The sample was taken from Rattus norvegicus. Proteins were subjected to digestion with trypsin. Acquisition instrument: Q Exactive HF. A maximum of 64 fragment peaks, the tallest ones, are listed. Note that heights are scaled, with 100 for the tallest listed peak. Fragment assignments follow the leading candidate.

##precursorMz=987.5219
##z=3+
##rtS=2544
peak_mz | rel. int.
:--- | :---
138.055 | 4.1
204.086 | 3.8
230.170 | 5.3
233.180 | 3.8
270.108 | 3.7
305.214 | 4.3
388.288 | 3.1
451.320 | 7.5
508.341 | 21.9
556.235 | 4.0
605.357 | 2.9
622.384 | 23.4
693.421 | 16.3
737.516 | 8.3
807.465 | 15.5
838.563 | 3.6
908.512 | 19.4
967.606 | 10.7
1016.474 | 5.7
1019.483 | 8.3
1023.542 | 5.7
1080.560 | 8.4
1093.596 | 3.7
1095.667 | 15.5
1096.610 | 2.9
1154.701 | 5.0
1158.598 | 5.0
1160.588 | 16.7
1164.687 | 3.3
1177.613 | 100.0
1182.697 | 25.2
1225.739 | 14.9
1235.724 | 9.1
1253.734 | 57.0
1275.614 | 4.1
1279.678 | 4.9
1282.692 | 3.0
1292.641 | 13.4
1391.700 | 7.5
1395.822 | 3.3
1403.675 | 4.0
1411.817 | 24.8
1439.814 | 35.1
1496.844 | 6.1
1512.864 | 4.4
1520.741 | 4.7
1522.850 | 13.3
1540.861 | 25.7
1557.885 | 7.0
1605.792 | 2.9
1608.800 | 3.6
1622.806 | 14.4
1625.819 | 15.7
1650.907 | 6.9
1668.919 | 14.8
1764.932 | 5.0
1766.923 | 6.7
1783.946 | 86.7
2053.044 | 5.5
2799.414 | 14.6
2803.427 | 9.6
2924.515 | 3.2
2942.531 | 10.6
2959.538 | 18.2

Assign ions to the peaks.
451.320 y1 +K(+304.21), 508.341 y2 +G, 622.384 y3 +N, 693.421 y4 +A, 807.465 y5 +N, 908.512 y6 +T, 1023.542 y7 +D, 1080.560 y8 +G, 1177.613 y9 +P, 1292.641 y10 +D, 737.516 b1 +(+304.21)-K(+304.21), 838.563 b2 +T, 967.606 b3 +E, 1095.667 b4 +Q, 1182.697 b5 +S, 1253.734 b6 +A, 1439.814 b7 +W, 1540.861 b8 +T, 1668.919 b9 +Q, 1783.946 b10 +D, 2053.044 b13 +PGD, 605.357 y3-17, 1160.588 y9-17, 1275.614 y10-17, 1403.675 y11-17, 1164.687 b5-18, 1235.724 b6-18, 1522.850 b8-18, 1650.907 b9-18, 1766.923 b10-17, 1154.701 a5, 1225.739 a6, 1411.817 a7, 1512.864 a8, 270.108 int(DPG), 556.235 int(PGDTNA), 305.214 tag ion

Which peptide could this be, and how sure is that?
(+304.21)-K(+304.21)TEQSAWTQDPGDTNANGK(+304.21) - 99%

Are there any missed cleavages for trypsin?
Count: 1. Location: after K1.

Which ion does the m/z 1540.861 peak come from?
mz=1540.861; ion=b8; description=the first 8 residues (KTEQSAWT), charge 1+

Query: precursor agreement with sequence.
The expected m/z is 987.5225, making the error -0.6 ppm.

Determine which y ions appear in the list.
y1, y2, y3, y4, y5, y6, y7, y8, y9 and y10.